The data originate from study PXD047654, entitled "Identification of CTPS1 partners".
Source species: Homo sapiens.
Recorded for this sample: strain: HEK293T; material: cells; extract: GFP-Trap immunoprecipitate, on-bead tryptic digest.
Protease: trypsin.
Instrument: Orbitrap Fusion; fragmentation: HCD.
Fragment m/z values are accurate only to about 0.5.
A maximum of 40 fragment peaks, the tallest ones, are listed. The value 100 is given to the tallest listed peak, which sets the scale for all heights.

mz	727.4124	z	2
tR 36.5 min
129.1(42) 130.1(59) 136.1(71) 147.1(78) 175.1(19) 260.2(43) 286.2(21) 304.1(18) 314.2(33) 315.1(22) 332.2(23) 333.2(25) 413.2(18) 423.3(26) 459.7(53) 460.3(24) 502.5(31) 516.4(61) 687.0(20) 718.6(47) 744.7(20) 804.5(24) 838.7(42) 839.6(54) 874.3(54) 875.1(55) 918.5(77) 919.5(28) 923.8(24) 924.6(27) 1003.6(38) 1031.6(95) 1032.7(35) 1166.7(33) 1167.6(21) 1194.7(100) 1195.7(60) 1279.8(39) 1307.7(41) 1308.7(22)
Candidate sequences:
* ISRYQGVNLYIK (90%)
PTMs: none | Monoisotopic mass: 1452.8089 Da | Matched intensity: 56% | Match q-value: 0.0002 | Species: Homo sapiens | Observed mass: 1452.810 Da
Annotation: 129.1 -> y(1)-H2O+; 130.1 -> y(1)-NH3+; 136.1 -> Y immonium; 147.1 -> y(1)+; 260.2 -> y(2)+; 423.3 -> y(3)+; 516.4 -> b(9)++; 718.6 -> parent-H2O++; 804.5 -> b(7)+; 918.5 -> b(8)+; 919.5 -> b(8)+ iso1; 1031.6 -> b(9)+; 1032.7 -> b(9)+ iso1; 1194.7 -> b(10)+; 1195.7 -> b(10)+ iso1; 1307.7 -> b(11)+; 1308.7 -> b(11)+ iso1